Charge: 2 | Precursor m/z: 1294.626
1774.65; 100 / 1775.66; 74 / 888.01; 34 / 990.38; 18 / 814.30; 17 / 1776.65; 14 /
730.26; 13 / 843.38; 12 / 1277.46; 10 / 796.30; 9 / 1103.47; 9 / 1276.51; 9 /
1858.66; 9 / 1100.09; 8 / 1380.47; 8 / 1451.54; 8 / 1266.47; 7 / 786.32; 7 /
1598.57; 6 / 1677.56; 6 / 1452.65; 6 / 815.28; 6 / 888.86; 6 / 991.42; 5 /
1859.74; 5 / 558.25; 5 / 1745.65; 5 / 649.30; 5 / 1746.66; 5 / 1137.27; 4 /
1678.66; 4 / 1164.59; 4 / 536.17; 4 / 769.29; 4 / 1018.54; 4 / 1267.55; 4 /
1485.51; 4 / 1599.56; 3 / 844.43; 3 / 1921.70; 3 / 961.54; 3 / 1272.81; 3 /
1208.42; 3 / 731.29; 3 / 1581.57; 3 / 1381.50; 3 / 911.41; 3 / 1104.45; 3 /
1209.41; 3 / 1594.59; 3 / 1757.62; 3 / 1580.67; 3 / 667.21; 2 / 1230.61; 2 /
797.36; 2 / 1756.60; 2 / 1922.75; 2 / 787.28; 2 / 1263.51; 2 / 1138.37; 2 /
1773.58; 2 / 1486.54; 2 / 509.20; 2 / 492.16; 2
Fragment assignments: y4 at 558.25 | y6 +GD at 730.26 | y7 +L at 843.38 | y9 +LF at 1103.47 | y10 +Y at 1266.47 | y11 +N at 1380.47 | y12 +A at 1451.54 | y14 +PE at 1677.56 | y15 +P at 1774.65 | y15++ at 888.01 | y16 +F at 1921.70 | y16++ at 961.54 | y18++ +GG at 1018.54 | y19++ +Y at 1100.09 | y20++ +E at 1164.59 | b6 at 667.21 | b7 +F at 814.30 | b8 +P at 911.41 | b10 +PE at 1137.27 | b11 +A at 1208.42 | b13 +NY at 1485.51 | b14 +L at 1598.57 | b15 +F at 1745.65 | b16 +L at 1858.66 | y15-H2O at 1756.60 | b6-H2O at 649.30 | b7-H2O at 796.30 | b14-NH3 at 1581.57 | a7 at 786.32 | y8 or b9-H2O at 990.38 | y6 isotope at 731.29 | b7-H2O isotope at 797.36 | b7 isotope at 815.28 | y7 isotope at 844.43 | y9 isotope at 1104.45 | b10 isotope at 1138.37 | b11 isotope at 1209.41 | y10 isotope at 1267.55 | y11 isotope at 1381.50 | y12 isotope at 1452.65 | b13 isotope at 1486.54 | b14 isotope at 1599.56 | y14 isotope at 1678.66 | b15 isotope at 1746.66 | y15 isotope at 1775.66 | b16 isotope at 1859.74 | y16 isotope at 1922.75
ID: LFEYGGFPPEANYLFLGDYVDR(+6.02) (99%)
Modified residues: a heavy SILAC label on R22
Chemical formula: C118[13C]6H168N26O35
Calculated monoisotopic mass: 2587.2367 Da
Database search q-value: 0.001
Order taken from the database: L1-F2, P9-E10, G17-D18, Y19-R22

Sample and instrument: The sample was sourced from Homo sapiens. The study searches for cellular proteins that bind the interferon-induced antiviral protein MX2 in human 293T cells. Tagged MX2, MX1, the MX2 R11-13A mutant, GFP or GFP fused to the MX2 amino-terminal domain, or empty vector were over-expressed in cells labelled by 3-plex SILAC, affinity purified, pooled and compared by binding protein ratios. Peptides were produced with trypsin as the protease. The experiment used LTQ Orbitrap Velos as its mass spectrometer. Fragment tolerance: 0.5 m/z.